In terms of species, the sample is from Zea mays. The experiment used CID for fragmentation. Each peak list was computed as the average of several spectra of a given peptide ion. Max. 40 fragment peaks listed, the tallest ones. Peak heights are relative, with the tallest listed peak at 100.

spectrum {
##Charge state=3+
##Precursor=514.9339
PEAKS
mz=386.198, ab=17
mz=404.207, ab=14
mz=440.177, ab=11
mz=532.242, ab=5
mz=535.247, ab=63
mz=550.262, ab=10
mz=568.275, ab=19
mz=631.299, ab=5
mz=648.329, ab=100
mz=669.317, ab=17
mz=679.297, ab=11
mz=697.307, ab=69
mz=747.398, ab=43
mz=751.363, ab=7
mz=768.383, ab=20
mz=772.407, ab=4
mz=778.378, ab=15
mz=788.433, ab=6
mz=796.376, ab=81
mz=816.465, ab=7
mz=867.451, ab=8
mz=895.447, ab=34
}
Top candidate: KYFEEVVLMEQK (0.99)
Chemical formula: C71H111N15O21S | Explained intensity: 92% | Bond coverage: 6 of 11 | Source protein: Elongation factor Ts, mitochondrial (EFTS, B4FHF0) | Protein positions: 314-325 | Protein's organism: Zea mays | Residues whose order the peaks leave open: K1-E4, E10-K12
Identified fragments: 386.198 y(3)-H2O, 404.207 y(3), 440.177 YFE internal, 535.247 y(4), 550.262 b(4)-H2O, 568.275 b(4), 631.299 y(5)-NH3, 648.329 y(5), 669.317 a(5), 679.297 b(5)-H2O, 697.307 b(5), 747.398 y(6), 768.383 a(6), 796.376 b(6), 867.451 a(7), 895.447 b(7)